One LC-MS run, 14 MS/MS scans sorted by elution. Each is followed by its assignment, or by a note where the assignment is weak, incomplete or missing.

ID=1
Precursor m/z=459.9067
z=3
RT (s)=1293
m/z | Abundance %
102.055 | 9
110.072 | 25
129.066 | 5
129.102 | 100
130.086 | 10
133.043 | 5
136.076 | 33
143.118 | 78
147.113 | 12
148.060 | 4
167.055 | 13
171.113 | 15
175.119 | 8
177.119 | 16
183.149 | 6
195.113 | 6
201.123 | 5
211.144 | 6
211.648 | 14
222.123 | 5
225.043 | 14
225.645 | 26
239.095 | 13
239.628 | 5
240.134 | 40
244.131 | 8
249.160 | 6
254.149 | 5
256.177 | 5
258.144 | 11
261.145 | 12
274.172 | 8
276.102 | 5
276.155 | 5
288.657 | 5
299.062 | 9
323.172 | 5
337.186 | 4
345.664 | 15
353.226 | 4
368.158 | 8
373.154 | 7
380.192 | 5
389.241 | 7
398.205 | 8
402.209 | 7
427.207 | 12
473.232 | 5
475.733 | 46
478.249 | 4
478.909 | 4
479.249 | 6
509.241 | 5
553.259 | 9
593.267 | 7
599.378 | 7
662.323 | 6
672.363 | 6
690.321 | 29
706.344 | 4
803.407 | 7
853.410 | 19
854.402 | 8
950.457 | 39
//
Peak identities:
| m/z | ion |
|---|---|
| 148.060 | y1 |
| 261.145 | y2 |
| 398.205 | y3 |
| 853.410 | y7 |
| 427.207 | y7++ |
| 950.457 | y8 |
| 475.733 | y8++ |
| 171.113 | b2 |
| 380.192 | y3-H2O |
| 509.241 | y4-H2O |
| 254.149 | b5-H2O++ |
| 143.118 | a2 |
| 323.172 | int(PPQ) |
| 368.158 | int(TEH) |
| 553.259 | int(PPQTE) |
| 593.267 | int(PQTEH) |
| 690.321 | int(PPQTEH) |
| 102.055 | imm(E) |
| 110.072 | imm(H) |
Leading candidate: AVEKPPQTEHIE (high)
Monoisotopic mass: 1376.6936 Da
Error: +3.4 ppm
Matched intensity: 40%
Peptide ends: one end was not made by the enzyme

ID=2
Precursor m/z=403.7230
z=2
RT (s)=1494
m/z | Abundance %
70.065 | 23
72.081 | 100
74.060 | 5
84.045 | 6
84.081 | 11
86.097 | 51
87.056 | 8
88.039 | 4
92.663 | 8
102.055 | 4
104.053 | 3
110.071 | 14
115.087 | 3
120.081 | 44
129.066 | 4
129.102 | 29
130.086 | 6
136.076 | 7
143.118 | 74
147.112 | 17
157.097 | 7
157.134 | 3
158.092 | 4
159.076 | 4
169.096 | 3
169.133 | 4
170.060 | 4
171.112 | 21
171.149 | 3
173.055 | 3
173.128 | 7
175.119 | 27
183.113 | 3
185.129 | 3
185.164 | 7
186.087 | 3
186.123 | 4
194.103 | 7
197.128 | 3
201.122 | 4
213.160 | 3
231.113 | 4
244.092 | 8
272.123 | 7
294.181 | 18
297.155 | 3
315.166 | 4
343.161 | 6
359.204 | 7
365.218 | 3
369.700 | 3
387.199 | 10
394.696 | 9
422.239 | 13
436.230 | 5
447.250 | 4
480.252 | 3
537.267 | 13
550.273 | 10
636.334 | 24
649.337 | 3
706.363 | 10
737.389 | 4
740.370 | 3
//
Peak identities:
| m/z | ion |
|---|---|
| 147.112 | y1 |
| 294.181 | y2 |
| 365.218 | y3 |
| 422.239 | y4 |
| 537.267 | y5 |
| 636.334 | y6 |
| 171.112 | b2 |
| 129.102 | y1-H2O |
| 130.086 | y1-NH3 |
| 143.118 | a2 |
| 129.066 | int(GA) |
| 173.055 | int(DG) |
| 244.092 | int(DGA) |
| 272.123 | int(VDG) |
| 343.161 | int(VDGA) |
| 72.081 | imm(V) |
| 84.081 | imm(K-NH3) |
| 88.039 | imm(D) |
| 120.081 | imm(F) |
Leading candidate: AVVDGAFK (high)
Monoisotopic mass: 805.4334 Da
Error: -2.4 ppm
Matched intensity: 56%
Peptide ends: one end was not made by the enzyme

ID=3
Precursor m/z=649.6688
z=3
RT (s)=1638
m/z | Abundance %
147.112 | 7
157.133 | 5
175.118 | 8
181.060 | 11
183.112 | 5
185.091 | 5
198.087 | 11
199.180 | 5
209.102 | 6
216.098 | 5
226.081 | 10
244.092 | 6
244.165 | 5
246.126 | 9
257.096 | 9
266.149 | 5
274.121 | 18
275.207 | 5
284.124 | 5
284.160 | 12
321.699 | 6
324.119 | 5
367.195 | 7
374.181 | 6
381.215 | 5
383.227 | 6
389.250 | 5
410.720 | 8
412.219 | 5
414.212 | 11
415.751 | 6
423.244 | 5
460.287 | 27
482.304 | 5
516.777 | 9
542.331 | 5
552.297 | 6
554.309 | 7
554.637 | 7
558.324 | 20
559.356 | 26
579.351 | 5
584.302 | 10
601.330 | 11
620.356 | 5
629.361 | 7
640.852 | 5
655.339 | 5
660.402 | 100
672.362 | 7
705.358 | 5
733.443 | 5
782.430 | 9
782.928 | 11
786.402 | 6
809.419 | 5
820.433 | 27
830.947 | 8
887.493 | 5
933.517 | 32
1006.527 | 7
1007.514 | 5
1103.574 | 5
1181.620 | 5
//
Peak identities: no ion series assigned
Leading candidate: unknown

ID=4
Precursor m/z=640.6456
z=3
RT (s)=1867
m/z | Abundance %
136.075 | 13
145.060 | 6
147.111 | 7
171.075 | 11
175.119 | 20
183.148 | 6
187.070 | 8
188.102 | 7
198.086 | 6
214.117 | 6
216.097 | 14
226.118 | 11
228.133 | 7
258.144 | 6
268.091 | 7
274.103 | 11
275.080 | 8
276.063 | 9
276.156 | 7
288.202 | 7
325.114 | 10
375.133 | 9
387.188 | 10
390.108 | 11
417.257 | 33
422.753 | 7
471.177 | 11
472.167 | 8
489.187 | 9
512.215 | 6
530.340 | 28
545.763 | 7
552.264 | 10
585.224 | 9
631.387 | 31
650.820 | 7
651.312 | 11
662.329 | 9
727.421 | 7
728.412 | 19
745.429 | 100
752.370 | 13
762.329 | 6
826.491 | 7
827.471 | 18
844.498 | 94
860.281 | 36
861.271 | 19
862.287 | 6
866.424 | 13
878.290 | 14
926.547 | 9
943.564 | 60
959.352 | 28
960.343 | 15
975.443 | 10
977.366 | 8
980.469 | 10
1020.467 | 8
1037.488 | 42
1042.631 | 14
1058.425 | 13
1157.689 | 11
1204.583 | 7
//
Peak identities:
| m/z | ion |
|---|---|
| 175.119 | y1 |
| 417.257 | y3 |
| 530.340 | y4 |
| 631.387 | y5 |
| 745.429 | y6 |
| 844.498 | y7 |
| 422.753 | y7++ |
| 943.564 | y8 |
| 1042.631 | y9 |
| 216.097 | b2 |
| 489.187 | b5 |
| 878.290 | b8 |
| 977.366 | b9 |
| 727.421 | y6-H2O |
| 826.491 | y7-H2O |
| 827.471 | y7-NH3 |
| 926.547 | y8-NH3 |
| 198.086 | b2-H2O |
| 471.177 | b5-H2O |
| 472.167 | b5-NH3 |
| 585.224 | b6-H2O |
| 860.281 | b8-H2O |
| 861.271 | b8-NH3 |
| 959.352 | b9-H2O |
| 960.343 | b9-NH3 |
| 1058.425 | b10-H2O |
| 188.102 | a2 |
| 145.060 | int(SG) |
| 187.070 | int(GE) |
| 214.117 | int(VN) |
| 274.103 | int(SGE) |
| 275.080 | int(NC(cam)) |
| 276.063 | int(C(cam)D) |
| 375.133 | int(C(cam)DV) |
| 390.108 | int(NC(cam)D) |
Leading candidate: QSSGENC(cam)DVVVNTLGK(cam)R (medium)

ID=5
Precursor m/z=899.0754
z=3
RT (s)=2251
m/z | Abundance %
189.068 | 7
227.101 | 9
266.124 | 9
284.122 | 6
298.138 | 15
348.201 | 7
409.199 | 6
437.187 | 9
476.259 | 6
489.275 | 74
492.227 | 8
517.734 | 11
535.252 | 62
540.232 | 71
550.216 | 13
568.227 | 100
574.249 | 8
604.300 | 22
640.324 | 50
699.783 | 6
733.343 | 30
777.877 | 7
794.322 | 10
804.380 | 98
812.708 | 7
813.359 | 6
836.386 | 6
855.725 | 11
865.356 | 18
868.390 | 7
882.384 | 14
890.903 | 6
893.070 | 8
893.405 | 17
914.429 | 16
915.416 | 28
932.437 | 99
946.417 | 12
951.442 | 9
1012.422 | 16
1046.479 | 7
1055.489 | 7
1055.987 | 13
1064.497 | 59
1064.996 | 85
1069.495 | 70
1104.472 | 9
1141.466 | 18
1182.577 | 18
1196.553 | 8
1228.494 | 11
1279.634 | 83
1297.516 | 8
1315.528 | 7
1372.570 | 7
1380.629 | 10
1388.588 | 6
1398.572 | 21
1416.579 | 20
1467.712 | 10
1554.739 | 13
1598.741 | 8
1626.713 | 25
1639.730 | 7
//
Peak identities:
| m/z | ion |
|---|---|
| 489.275 | y4 |
| 604.300 | y5 |
| 733.343 | y6 |
| 804.380 | y7 |
| 932.437 | y8 |
| 1069.495 | y9 |
| 535.252 | y9++ |
| 1182.577 | y10 |
| 1279.634 | y11 |
| 640.324 | y11++ |
| 1467.712 | y13 |
| 1554.739 | y14 |
| 777.877 | y14++ |
| 951.442 | y17++ |
| 1064.497 | y19++ |
| 812.708 | y23+++ |
| 836.386 | y24+++ |
| 189.068 | b2 |
| 568.227 | b7 |
| 794.322 | b9 |
| 865.356 | b10 |
| 1012.422 | b11 |
| 1141.466 | b12 |
| 1228.494 | b13 |
| 1315.528 | b14 |
| 1416.579 | b15 |
| 1626.713 | b17 |
| 882.384 | b18++ |
| 946.417 | b19++ |
| 914.429 | y8-H2O |
| 915.416 | y8-NH3 |
| 1055.489 | y19-H2O++ |
| 1055.987 | y19-NH3++ |
| 550.216 | b7-H2O |
| 1297.516 | b14-H2O |
| 1398.572 | b15-H2O |
| 699.783 | b15-H2O++ |
| 540.232 | a7 |
| 1388.588 | a15 |
| 893.070 | parent-H2O+++ |
| 893.405 | parent-NH3+++ |
| 227.101 | int(PE) |
| 266.124 | int(HQ) |
| 298.138 | int(PEA) |
| 348.201 | int(PLH) |
| 476.259 | int(PLHQ) |
| 574.249 | int(PEAFE) |
| 1064.996 | y19++ isotope |
Leading candidate: MGAGGGHPEAFESSTPLHQAEDSQVR (high)
Monoisotopic mass: 2694.2092 Da
Error: -1.8 ppm
Matched intensity: 91%
Peptide ends: one end was not made by the enzyme

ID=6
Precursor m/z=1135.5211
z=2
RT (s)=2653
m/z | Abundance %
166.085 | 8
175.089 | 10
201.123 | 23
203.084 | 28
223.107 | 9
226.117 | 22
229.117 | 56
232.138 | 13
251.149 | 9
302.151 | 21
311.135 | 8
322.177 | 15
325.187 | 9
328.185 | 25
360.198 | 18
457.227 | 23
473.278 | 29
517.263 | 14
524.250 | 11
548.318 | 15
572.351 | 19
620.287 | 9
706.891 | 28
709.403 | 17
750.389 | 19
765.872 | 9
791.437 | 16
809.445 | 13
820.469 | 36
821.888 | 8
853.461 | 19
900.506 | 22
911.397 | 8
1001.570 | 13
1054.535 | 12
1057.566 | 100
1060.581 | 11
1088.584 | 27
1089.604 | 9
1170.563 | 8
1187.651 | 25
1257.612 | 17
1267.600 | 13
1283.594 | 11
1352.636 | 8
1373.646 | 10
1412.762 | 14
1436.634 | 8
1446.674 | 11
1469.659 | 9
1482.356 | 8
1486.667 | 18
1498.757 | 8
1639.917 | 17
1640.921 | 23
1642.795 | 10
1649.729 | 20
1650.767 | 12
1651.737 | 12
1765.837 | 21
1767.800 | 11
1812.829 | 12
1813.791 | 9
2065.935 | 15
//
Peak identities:
| m/z | ion |
|---|---|
| 223.107 | y2 |
| 1373.646 | y13 |
| 1650.767 | y15 |
| 229.117 | b2 |
| 328.185 | b3 |
| 457.227 | b4 |
| 620.287 | b5 |
| 201.123 | a2 |
Leading candidate: DIVEYYNDSNGSHVLQGRFG (fairly high)
Monoisotopic mass: 2269.0400 Da
Error: -5.4 ppm
Matched intensity: 15%
Peptide ends: one end was not made by the enzyme

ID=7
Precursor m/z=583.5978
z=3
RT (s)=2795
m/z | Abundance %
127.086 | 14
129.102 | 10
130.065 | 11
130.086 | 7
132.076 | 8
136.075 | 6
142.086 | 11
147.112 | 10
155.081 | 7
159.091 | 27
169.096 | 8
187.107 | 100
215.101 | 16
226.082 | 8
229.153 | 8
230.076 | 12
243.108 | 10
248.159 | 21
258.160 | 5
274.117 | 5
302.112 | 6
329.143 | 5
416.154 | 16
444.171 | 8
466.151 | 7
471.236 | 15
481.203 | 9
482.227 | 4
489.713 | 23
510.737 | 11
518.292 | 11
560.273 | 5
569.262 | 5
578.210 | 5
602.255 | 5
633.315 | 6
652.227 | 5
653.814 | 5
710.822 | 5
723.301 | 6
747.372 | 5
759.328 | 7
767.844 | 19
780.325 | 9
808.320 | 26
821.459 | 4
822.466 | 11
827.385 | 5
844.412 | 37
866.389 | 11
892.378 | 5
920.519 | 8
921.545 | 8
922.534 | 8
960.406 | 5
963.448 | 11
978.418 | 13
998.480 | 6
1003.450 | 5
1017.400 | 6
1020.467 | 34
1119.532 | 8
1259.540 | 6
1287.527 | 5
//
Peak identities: no ion series assigned
Leading candidate: none found

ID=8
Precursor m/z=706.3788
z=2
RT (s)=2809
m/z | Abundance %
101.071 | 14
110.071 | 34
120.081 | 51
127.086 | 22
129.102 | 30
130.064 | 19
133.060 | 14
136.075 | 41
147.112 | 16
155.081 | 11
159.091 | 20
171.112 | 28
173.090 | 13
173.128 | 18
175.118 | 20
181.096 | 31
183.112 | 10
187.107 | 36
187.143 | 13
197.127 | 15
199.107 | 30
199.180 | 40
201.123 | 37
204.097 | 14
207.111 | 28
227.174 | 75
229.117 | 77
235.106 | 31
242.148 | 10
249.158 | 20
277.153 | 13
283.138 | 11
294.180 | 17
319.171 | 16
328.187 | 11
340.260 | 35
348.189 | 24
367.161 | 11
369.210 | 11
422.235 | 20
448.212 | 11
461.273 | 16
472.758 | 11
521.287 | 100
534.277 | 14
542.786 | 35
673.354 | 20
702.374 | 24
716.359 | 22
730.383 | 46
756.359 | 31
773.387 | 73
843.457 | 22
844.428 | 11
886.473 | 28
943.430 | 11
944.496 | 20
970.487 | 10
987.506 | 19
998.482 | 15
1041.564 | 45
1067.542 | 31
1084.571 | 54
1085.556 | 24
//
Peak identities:
| m/z | ion |
|---|---|
| 175.118 | y1 |
| 319.171 | y3 |
| 448.212 | y4 |
| 716.359 | y6 |
| 773.387 | y7 |
| 886.473 | y8 |
| 987.506 | y9 |
| 1084.571 | y10 |
| 542.786 | y10++ |
| 229.117 | b2 |
| 328.187 | b3 |
| 756.359 | y7-NH3 |
| 970.487 | y9-NH3 |
| 1067.542 | y10-NH3 |
| 534.277 | y10-NH3++ |
| 201.123 | a2 |
| 369.210 | int(PTLG) |
Leading candidate: IDVPTLGPK(carb)EGSR (fairly high)
Monoisotopic mass: 1410.7467 Da
Error: -2.6 ppm
Matched intensity: 30%

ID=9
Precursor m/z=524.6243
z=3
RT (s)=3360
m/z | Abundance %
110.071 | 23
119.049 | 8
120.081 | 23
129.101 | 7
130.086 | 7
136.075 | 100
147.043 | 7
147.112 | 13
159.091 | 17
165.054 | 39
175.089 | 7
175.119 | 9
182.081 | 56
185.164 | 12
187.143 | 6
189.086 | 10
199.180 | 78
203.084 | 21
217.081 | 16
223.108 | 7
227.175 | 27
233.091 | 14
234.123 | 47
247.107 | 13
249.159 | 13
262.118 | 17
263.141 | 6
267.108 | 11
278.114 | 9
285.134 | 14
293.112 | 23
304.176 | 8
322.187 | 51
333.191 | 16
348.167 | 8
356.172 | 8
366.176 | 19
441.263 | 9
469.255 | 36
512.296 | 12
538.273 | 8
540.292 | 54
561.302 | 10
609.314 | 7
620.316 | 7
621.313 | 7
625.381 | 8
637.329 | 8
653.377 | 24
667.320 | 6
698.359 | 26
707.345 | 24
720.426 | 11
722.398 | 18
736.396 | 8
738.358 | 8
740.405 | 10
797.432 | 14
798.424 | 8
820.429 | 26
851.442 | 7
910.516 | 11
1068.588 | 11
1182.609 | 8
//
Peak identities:
| m/z | ion |
|---|---|
| 147.112 | y1 |
| 333.191 | y2 |
| 698.359 | y5 |
| 797.432 | y6 |
| 910.516 | y7 |
| 1068.588 | y9 |
| 227.175 | b2 |
| 561.302 | b5 |
| 129.101 | y1-H2O |
| 130.086 | y1-NH3 |
| 199.180 | a2 |
| 348.167 | int(VHE-H2O) |
| 366.176 | int(VHE) |
| 110.071 | imm(H) |
| 136.075 | imm(Y) |
| 159.091 | imm(W) |
Leading candidate: IIYNGTLVHEVWK (high)
Monoisotopic mass: 1570.8508 Da
Error: +0.2 ppm
Matched intensity: 34%
Peptide ends: one end was not made by the enzyme

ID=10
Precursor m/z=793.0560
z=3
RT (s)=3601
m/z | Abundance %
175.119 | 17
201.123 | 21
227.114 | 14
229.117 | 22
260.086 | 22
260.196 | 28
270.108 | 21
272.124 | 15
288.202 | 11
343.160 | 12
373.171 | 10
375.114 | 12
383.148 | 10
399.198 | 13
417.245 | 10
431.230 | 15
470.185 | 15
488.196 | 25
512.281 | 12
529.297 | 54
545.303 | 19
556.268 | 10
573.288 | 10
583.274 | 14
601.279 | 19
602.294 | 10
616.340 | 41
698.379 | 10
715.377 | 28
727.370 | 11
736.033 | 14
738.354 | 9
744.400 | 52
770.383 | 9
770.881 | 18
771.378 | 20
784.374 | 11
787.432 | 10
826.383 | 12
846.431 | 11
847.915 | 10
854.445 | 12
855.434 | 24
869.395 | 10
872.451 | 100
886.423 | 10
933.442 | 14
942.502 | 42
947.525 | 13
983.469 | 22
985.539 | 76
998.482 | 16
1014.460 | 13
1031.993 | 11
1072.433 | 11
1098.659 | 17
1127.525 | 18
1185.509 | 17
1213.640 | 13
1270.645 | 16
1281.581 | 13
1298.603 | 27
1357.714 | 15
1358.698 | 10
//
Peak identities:
| m/z | ion |
|---|---|
| 227.114 | y2 |
| 399.198 | y4 |
| 512.281 | y5 |
| 942.502 | y9 |
| 736.033 | y21+++ |
| 1072.433 | b11 |
| 1185.509 | b12 |
| 1298.603 | b13 |
| 933.442 | b18++ |
| 1281.581 | b13-NH3 |
| 1031.993 | b20-NH3++ |
Leading candidate: GNPGSHFC(cam)GGTLIHPSFVLTAAH (fairly high)
Monoisotopic mass: 2376.1433 Da
Error: +1.2 ppm
Matched intensity: 15%
Peptide ends: one end was not made by the enzyme

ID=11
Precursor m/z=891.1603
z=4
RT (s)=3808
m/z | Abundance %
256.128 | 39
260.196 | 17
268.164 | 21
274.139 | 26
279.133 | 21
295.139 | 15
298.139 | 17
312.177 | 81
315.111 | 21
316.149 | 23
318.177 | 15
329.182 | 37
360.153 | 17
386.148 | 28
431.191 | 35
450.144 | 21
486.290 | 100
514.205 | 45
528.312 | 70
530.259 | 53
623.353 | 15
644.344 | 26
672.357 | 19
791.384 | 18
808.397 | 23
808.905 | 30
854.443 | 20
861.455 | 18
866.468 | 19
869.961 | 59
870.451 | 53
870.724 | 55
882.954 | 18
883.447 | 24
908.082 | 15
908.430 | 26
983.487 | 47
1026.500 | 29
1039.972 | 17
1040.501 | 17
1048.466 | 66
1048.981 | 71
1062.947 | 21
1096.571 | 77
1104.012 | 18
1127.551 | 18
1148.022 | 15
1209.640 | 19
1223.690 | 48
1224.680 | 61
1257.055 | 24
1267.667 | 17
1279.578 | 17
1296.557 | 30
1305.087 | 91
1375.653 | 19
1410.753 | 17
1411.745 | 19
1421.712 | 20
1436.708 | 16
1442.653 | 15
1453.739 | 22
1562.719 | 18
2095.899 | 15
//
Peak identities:
| m/z | ion |
|---|---|
| 260.196 | y2 |
| 486.290 | y4 |
| 623.353 | y5 |
| 312.177 | y5++ |
| 866.468 | y8 |
| 1026.500 | y9 |
| 1127.551 | y10 |
| 1375.653 | y12 |
| 1048.466 | y18++ |
| 1148.022 | y20++ |
| 1305.087 | y23++ |
| 908.082 | y24+++ |
| 1039.972 | y18-NH3++ |
| 1104.012 | y19-NH3++ |
| 1296.557 | y23-NH3++ |
| 450.144 | b4-H2O |
| 256.128 | int(SVS-H2O) |
| 268.164 | int(LPG) |
| 274.139 | int(SVS) |
| 315.111 | int(PGC(cam)) |
| 386.148 | int(PGC(cam)A) |
| 514.205 | int(PGC(cam)AQ) |
Leading candidate: GC(cam)YSVSSVLPGC(cam)AQPWNHGETFTC(cam)TAAHPELK (fairly high)
Monoisotopic mass: 3560.5911 Da
Error: +5.9 ppm
Matched intensity: 38%
Peptide ends: one end was not made by the enzyme

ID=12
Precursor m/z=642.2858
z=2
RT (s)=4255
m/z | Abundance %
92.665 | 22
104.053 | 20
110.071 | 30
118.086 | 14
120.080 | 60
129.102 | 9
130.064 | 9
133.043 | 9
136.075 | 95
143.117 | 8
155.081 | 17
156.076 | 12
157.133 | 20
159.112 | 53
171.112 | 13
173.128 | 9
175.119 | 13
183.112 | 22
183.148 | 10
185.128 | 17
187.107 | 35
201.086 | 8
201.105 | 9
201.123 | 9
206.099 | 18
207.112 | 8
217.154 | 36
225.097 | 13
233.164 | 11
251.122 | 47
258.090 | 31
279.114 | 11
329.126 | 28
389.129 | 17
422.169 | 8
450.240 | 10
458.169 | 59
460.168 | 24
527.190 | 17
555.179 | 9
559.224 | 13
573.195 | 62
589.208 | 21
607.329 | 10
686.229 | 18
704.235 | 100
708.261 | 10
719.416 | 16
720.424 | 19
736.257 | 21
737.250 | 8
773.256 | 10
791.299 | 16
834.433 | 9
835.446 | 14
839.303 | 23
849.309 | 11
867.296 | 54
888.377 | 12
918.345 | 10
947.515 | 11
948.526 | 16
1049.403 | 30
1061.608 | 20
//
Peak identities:
| m/z | ion |
|---|---|
| 118.086 | y1 |
| 217.154 | y2 |
| 389.129 | b3 |
| 460.168 | b4 |
| 589.208 | b5 |
| 704.235 | b6 |
| 867.296 | b7 |
| 686.229 | b6-H2O |
| 1049.403 | b9-H2O |
| 201.105 | a2 |
| 839.303 | a7 |
| 329.126 | int(PC(cam)A) |
| 458.169 | int(PC(cam)AE) |
| 573.195 | int(PC(cam)AED) |
| 736.257 | int(PC(cam)AEDY) |
| 104.053 | imm(M) |
| 133.043 | imm(C(cam)) |
| 136.075 | imm(Y) |
Leading candidate: MPC(cam)AEDYLSVV (high)
Monoisotopic mass: 1282.5574 Da
Error: -0.2 ppm
Matched intensity: 46%
Peptide ends: one end was not made by the enzyme

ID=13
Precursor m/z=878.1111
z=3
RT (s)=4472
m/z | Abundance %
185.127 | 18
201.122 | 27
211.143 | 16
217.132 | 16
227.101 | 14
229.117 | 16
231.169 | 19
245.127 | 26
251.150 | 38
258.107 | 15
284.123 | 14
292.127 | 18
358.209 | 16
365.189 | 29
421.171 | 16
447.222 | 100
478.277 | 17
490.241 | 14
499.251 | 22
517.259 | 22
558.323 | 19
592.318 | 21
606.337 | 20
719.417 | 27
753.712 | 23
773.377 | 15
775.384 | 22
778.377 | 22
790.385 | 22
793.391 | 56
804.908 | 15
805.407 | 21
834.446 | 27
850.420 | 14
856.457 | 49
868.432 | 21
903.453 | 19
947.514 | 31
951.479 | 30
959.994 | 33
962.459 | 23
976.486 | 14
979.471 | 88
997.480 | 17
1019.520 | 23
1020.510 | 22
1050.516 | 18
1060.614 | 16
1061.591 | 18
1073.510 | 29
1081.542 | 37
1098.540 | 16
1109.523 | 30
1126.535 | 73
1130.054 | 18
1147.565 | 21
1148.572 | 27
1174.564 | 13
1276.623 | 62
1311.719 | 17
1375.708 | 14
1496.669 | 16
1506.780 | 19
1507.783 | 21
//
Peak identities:
| m/z | ion |
|---|---|
| 231.169 | y2 |
| 1506.780 | y13 |
| 251.150 | b2 |
| 365.189 | b3 |
| 478.277 | b4 |
| 592.318 | b5 |
| 793.391 | b7 |
| 979.471 | b8 |
| 490.241 | b8++ |
| 1126.535 | b9 |
| 1496.669 | b13 |
| 775.384 | b7-H2O |
| 962.459 | b8-NH3 |
| 1109.523 | b9-NH3 |
| 951.479 | a8 |
| 1098.540 | a9 |
| 284.123 | int(PEG) |
| 358.209 | int(PFI) |
| 421.171 | int(YQE) |
| 499.251 | int(PEGSK) |
| 778.377 | int(PFIYQE) |
| 1507.783 | y13 isotope |
Leading candidate: LHNLNSNWFPEGSKPFIYQEVI (fairly high)
Monoisotopic mass: 2631.3122 Da
Error: -0.3 ppm
Matched intensity: 38%
Peptide ends: one end was not made by the enzyme

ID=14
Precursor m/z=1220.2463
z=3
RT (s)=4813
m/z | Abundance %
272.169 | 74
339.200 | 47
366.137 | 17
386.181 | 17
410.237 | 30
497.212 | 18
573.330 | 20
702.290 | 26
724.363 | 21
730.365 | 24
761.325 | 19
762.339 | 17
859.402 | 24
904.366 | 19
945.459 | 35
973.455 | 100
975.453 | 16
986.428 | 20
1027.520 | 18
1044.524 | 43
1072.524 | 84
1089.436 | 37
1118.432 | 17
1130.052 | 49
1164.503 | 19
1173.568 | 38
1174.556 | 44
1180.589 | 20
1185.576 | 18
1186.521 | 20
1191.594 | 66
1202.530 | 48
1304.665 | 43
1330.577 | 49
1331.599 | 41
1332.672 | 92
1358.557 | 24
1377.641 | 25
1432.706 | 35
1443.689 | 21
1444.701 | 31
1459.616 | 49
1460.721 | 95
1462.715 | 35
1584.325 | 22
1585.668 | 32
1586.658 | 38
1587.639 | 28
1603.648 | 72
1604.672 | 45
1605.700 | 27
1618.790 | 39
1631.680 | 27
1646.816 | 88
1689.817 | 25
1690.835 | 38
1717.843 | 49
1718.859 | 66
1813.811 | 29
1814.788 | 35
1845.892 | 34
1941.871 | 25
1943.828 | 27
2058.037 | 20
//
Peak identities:
| m/z | ion |
|---|---|
| 272.169 | y2 |
| 730.365 | y6 |
| 859.402 | y7 |
| 973.455 | y8 |
| 1072.524 | y9 |
| 1332.672 | y11 |
| 1460.721 | y12 |
| 1646.816 | y13 |
| 1717.843 | y14 |
| 1845.892 | y15 |
| 702.290 | b6 |
| 904.366 | b8 |
| 1089.436 | b10 |
| 1202.530 | b11 |
| 1330.577 | b12 |
| 1459.616 | b13 |
| 1603.648 | b15 |
| 1813.811 | b17 |
| 1941.871 | b18 |
| 1443.689 | y12-NH3 |
| 1585.668 | b15-H2O |
| 1586.658 | b15-NH3 |
| 339.200 | int(PIQ) |
| 386.181 | int(QAW) |
| 410.237 | int(PIQA) |
| 1444.701 | y12-NH3 isotope |
| 1718.859 | y14 isotope |
Leading candidate: YLC(cam)GAHSDGQLQEGSPIQAWQLFVNEES(fo)TIPR (very low) / YLC(cam)GAHSDGQLQEGSPIQAWQLFVNEEST(fo)IPR (very low)
Localization is not certain.

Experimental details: Sample from Homo sapiens. Saliva from people presenting with symptoms suggestive of tuberculosis was profiled by label-free shotgun proteomics to find candidate diagnostic protein biomarkers. Eleven confirmed TB cases were age-matched with eleven patients with other respiratory diseases, and pooled TB and non-TB samples were also run. enzyme=trypsin. The mass spectrometer used was Q Exactive, with HCD as the fragmentation method.